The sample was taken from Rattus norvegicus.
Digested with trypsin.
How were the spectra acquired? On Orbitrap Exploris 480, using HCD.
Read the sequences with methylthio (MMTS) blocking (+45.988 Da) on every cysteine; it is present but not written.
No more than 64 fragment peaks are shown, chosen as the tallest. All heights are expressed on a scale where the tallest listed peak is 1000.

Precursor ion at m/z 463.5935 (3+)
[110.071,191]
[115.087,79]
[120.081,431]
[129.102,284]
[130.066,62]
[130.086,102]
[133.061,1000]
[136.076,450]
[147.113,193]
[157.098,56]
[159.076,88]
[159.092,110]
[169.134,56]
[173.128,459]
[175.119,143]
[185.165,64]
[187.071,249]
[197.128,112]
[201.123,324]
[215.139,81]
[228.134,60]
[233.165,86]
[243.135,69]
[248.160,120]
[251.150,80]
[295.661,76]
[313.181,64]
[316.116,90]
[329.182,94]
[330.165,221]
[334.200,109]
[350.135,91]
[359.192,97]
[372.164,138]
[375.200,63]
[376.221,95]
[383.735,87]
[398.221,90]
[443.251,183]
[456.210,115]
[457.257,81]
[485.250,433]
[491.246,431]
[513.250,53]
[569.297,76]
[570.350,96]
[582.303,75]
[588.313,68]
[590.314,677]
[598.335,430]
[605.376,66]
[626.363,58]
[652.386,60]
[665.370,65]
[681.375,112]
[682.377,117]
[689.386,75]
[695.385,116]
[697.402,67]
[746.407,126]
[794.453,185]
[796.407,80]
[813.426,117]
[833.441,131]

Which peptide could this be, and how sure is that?
TVELLSGVVDQTK
Estimated confidence: near certain, 99%

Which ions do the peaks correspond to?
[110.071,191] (?)
[115.087,79] (?)
[120.081,431] (?)
[129.102,284] (y1-H2O)
[130.066,62] (?)
[130.086,102] (y1-NH3)
[133.061,1000] (?)
[136.076,450] (?)
[147.113,193] (y1)
[157.098,56] (?)
[159.076,88] (?)
[159.092,110] (?)
[169.134,56] (?)
[173.128,459] (a2)
[175.119,143] (?)
[185.165,64] (?)
[187.071,249] (?)
[197.128,112] (?)
[201.123,324] (b2)
[215.139,81] (?)
[228.134,60] (?)
[233.165,86] (?)
[243.135,69] (?)
[248.160,120] (y2)
[251.150,80] (?)
[295.661,76] (y5^2+)
[313.181,64] (?)
[316.116,90] (?)
[329.182,94] (?)
[330.165,221] (b3)
[334.200,109] (?)
[350.135,91] (?)
[359.192,97] (y3-NH3)
[372.164,138] (?)
[375.200,63] (?)
[376.221,95] (y3)
[383.735,87] (?)
[398.221,90] (?)
[443.251,183] (b4)
[456.210,115] (?)
[457.257,81] (?)
[485.250,433] (?)
[491.246,431] (y4)
[513.250,53] (?)
[569.297,76] (?)
[570.350,96] (?)
[582.303,75] (?)
[588.313,68] (?)
[590.314,677] (y5)
[598.335,430] (?)
[605.376,66] (?)
[626.363,58] (?)
[652.386,60] (?)
[665.370,65] (?)
[681.375,112] (?)
[682.377,117] (b7-H2O)
[689.386,75] (y6)
[695.385,116] (?)
[697.402,67] (?)
[746.407,126] (y7)
[794.453,185] (?)
[796.407,80] (?)
[813.426,117] (?)
[833.441,131] (y8)

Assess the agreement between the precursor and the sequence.
Calculated m/z 463.5926 implies an error of +2.0 ppm.

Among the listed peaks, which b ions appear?
b2, b3 and b4.